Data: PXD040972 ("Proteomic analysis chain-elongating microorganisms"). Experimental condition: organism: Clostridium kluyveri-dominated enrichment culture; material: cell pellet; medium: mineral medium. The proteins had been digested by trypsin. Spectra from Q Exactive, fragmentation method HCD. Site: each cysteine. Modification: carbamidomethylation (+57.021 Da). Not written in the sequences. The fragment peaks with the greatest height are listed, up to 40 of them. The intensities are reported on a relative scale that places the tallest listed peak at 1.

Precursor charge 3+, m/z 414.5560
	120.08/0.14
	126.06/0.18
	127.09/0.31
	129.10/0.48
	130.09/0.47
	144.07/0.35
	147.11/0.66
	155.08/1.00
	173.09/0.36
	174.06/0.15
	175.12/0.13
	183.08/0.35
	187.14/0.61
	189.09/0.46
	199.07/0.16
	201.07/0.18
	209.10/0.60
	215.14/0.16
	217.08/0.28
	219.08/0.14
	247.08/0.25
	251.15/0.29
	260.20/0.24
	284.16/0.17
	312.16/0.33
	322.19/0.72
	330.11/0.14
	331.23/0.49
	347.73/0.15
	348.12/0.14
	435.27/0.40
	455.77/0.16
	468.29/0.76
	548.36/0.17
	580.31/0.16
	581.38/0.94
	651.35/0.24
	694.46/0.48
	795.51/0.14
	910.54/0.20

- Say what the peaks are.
  129.10 -> y1-H2O | 130.09 -> y1-NH3 | 147.11 -> y1 | 173.09 -> a2 | 183.08 -> b2-H2O | 260.20 -> y2 | 322.19 -> internal LHA | 330.11 -> internal MDT-H2O | 331.23 -> y3 | 347.73 -> y6²⁺ | 348.12 -> internal MDT | 435.27 -> internal LLHA | 455.77 -> y8²⁺ | 468.29 -> y4 | 581.38 -> y5 | 694.46 -> y6 | 795.51 -> y7 | 910.54 -> y8

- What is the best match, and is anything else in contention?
  EAMDTLLHALK
ID confidence: confident

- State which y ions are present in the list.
  y1, y2, y3, y4, y5, y6, y7 and y8.

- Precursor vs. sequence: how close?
  Theory gives m/z 414.5568; the error is then -1.9 ppm.